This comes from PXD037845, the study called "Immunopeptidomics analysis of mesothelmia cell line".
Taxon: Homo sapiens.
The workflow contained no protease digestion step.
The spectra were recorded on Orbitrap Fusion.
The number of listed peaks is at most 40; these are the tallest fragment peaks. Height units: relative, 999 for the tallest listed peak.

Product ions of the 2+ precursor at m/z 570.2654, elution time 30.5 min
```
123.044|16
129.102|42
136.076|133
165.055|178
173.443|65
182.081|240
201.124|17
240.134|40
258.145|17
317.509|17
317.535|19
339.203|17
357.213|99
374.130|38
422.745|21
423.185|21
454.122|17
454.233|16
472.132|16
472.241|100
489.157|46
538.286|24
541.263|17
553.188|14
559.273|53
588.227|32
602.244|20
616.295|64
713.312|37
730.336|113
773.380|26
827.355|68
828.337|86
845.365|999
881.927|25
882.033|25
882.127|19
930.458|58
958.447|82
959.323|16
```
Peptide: KEVDSGNDIY (almost certain, 99%)
Mods: none
Chemical formula: C48H74N12O20
Theoretical neutral mass: 1138.5142 Da
Precursor error: +1.8 ppm
Protein: Metalloproteinase inhibitor 2 (TIMP2, P16035)
Marked peaks: b8 845.365, y1 182.081, imm(Y) 136.076, b7 730.336, b4 472.241, b3 357.213, b8-17 828.337, b9 958.447, b8-18 827.355, b6 616.295, a9 930.458, b5 559.273, b2-18 240.134, DSGN internal 374.130, b7-17 713.312, b8^2 423.185, b3-18 339.203, b2 258.145, b5-18 541.263, b4-18 454.233